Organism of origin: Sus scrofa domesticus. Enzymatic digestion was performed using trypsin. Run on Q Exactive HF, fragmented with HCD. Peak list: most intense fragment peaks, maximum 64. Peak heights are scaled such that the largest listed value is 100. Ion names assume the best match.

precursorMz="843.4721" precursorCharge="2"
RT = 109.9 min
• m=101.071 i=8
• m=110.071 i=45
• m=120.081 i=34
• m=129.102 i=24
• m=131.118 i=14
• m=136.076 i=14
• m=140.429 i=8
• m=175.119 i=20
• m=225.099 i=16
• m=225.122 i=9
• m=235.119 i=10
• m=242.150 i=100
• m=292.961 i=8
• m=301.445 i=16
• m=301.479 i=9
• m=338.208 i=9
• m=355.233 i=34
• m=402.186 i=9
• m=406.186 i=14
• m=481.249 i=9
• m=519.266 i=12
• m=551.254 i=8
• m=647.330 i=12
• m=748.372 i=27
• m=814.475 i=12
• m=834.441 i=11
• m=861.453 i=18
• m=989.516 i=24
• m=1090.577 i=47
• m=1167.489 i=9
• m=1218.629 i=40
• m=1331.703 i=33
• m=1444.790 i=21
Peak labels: {"imm. Q": 101.071, "y1": 175.119, "b2-NH3": 225.122, "b2": 242.150, "b3-NH3": 338.208, "b3": 355.233, "y3": 406.186, "y4": 519.266, "y5": 647.330, "y6": 748.372, "y7": 861.453, "y8": 989.516, "y9": 1090.577, "y10": 1218.629, "y11": 1331.703, "y12": 1444.790}
Assignment: LQILQTQLTQIC(cam)AR
Estimated confidence: 0.99
Calculated monoisotopic mass: 1684.9294 Da; Error: +0.1 ppm; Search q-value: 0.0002; Stretches of unproven order: L1-Q2, C12-A13